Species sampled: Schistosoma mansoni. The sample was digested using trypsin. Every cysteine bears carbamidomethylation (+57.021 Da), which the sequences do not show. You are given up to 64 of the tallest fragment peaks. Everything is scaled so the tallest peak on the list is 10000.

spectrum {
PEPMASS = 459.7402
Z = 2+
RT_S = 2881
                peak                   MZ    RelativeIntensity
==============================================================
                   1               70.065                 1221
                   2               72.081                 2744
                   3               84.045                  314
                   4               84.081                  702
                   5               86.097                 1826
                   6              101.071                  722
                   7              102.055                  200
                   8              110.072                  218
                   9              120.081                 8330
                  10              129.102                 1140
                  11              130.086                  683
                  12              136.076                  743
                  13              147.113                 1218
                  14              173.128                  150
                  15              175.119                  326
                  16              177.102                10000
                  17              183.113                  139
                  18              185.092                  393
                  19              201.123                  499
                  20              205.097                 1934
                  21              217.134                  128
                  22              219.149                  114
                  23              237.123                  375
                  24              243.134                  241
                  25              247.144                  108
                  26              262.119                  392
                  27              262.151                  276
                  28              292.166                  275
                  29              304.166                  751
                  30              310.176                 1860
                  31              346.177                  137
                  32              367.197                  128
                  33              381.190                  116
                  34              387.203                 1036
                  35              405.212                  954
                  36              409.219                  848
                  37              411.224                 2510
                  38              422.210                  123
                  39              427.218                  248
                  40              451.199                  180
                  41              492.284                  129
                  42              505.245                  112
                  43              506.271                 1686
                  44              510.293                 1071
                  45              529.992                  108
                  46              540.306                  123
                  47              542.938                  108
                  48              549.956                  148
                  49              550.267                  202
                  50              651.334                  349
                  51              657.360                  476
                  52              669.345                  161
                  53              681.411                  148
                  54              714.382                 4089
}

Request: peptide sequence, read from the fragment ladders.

The precursor at m/z 459.7402, charge 2+, has a neutral mass of 917.466 Da.

The y series goes from the C-terminus, and its starting value is water plus a proton (19.018):
y1 147.113: +128.095 = K
y2 310.176: +163.063 = Y
y3 411.224: +101.048 = T
y4 510.293: +99.069 = V
y5 657.360: +147.067 = F
y6 714.382: +57.022 = G
Last y ion to MH+: 204.09 = possibly F + G

Here is the b series, read from the N-terminus and starting from a proton (1.007):
b2 205.097: +204.090 = possibly F + G
b3 262.119: +57.022 = G

These steps get as far as [204.090]GFVTYK, leaving the gaps open.

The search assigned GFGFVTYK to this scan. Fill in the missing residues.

204.090: GF, 204.090 by calculation
Its calculated mass is 917.465 Da, and the precursor gives 917.466.

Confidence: 0.99
Fragment ions:
y1: 147.113
y2: 310.176
y3: 411.224
y4: 510.293
y5: 657.360
y6: 714.382
b2: 205.097
b3: 262.119
y1-18: 129.102
y1-17: 130.086
y2-18: 292.166
y4-18: 492.284
a2: 177.102
internal VT-28: 173.128
internal VT-18: 183.113
internal VT: 201.123
internal FV-28: 219.149
internal FV: 247.144
internal GFV: 304.166
internal GFVT: 405.212
Imm-V: 72.081
Imm-K-17: 84.081
Imm-F: 120.081
Imm-Y: 136.076